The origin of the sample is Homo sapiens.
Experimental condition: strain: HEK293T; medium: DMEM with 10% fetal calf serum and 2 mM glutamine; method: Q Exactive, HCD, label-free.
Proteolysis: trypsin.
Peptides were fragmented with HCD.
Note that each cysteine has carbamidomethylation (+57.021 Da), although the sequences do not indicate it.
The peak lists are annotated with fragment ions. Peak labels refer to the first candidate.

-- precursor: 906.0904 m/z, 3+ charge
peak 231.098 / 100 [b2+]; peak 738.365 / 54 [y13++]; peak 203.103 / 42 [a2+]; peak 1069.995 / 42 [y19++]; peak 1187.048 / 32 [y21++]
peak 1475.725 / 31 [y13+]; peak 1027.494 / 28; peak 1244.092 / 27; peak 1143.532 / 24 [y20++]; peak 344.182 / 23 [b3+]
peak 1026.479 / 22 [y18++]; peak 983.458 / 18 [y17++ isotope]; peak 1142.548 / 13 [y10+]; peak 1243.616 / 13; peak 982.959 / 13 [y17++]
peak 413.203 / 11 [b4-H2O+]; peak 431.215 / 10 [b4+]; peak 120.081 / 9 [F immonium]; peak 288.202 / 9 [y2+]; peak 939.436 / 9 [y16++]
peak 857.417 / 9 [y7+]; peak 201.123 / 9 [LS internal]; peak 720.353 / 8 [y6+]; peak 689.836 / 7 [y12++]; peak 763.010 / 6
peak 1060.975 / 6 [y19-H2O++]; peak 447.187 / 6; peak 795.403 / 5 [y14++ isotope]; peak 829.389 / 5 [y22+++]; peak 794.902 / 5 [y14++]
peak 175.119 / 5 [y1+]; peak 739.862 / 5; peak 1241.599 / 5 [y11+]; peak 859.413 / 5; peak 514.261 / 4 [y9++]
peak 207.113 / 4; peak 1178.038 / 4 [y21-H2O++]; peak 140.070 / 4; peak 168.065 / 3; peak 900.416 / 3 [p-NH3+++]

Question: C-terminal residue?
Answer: Arginine (R)

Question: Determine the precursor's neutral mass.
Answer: From (m/z − 1.00728) × 3 we get 2715.249 Da.

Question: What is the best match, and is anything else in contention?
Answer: TELSFSSSCEIPHVDGLHSSEELR
Reliability: 99%